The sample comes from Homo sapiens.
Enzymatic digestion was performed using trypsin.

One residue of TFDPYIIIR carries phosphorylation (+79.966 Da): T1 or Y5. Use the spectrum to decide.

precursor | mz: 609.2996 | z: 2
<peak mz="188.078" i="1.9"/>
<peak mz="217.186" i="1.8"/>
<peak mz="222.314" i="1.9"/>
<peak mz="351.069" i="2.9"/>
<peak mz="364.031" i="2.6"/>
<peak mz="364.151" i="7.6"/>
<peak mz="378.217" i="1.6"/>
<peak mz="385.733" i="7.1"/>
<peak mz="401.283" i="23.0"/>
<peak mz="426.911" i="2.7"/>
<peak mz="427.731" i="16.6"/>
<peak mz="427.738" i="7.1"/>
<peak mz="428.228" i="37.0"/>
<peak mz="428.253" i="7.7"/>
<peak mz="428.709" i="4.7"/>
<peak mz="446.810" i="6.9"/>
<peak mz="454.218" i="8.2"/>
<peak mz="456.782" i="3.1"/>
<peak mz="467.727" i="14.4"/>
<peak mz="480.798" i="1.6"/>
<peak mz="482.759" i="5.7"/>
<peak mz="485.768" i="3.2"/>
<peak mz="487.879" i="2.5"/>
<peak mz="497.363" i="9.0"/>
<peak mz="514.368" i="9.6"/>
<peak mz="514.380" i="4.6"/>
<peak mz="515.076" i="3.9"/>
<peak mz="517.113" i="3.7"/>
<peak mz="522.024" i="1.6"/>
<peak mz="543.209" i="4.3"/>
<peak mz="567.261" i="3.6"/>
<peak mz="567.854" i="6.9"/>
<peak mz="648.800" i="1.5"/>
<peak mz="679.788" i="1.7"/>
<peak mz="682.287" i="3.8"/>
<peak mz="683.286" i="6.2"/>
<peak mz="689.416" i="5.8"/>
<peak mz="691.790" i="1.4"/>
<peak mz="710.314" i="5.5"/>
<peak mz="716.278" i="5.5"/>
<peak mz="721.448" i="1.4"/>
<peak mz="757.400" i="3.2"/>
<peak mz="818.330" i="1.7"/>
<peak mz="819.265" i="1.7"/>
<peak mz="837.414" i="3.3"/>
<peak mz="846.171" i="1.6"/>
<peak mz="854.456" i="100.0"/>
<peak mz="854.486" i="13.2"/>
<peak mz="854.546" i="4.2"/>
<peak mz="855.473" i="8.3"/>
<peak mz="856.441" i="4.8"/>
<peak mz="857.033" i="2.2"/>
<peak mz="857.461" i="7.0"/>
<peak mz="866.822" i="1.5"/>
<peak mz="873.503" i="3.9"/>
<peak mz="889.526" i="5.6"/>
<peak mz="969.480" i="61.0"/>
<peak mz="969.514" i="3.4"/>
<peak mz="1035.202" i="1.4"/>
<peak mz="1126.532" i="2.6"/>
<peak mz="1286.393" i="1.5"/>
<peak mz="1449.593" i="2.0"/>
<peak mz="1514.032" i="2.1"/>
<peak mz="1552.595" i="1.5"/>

Y5 accounts for y6^2+ at 427.731, y6 at 854.456 and y7 at 969.480, which T1 cannot do. With the modification at Y5, the peptide reads TFDPY[+79.9663]IIIR.

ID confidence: 99%
Fragment annotation: 401.283 [y3 +IIR], 514.368 [y4 +I], 757.400 [y5 +Y[+79.9663]], 854.456 [y6 +P], 427.731 [y6^2+], 969.480 [y7 +D], 364.151 [b3 +TFD], 837.414 [y6-NH3], 567.261 [int. PY[+79.9663]II]